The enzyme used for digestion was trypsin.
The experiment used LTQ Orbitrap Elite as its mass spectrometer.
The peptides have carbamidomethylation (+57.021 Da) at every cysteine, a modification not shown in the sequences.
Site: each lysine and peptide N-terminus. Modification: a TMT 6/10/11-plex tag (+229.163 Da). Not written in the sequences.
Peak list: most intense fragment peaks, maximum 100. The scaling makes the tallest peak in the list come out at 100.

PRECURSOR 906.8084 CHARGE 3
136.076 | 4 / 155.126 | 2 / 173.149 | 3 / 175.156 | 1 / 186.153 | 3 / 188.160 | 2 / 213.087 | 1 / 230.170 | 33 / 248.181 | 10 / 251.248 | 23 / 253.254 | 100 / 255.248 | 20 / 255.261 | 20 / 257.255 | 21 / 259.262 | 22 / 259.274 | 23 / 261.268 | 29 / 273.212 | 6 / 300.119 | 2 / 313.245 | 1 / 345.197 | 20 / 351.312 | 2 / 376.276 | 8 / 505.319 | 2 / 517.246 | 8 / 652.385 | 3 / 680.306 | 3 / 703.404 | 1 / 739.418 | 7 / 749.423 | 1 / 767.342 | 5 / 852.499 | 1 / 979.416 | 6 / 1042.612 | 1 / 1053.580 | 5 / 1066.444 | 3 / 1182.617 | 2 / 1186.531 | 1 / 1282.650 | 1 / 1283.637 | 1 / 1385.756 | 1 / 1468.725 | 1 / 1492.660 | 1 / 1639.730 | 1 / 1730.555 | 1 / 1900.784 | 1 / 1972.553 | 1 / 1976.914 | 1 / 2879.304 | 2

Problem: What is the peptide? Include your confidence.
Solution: N[Deamidated]GDYSPDSIKESNISFEK
P(correct): 99%

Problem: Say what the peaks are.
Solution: 136.076 is Imm-Y | 230.170 is whole tag | 345.197 is b1 | 376.276 is y1 | 505.319 is y2 | 517.246 is b3 | 652.385 is y3 | 680.306 is b4 | 739.418 is y4 | 767.342 is b5 | 852.499 is y5 | 979.416 is b7 | 1053.580 is y7 | 1066.444 is b8 | 1182.617 is y8

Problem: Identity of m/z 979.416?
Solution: The signal at m/z 979.416 is annotated b7: the first 7 residues (NGDYSPD), charge 1+.

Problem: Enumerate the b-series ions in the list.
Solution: b1, b3, b4, b5, b7 and b8.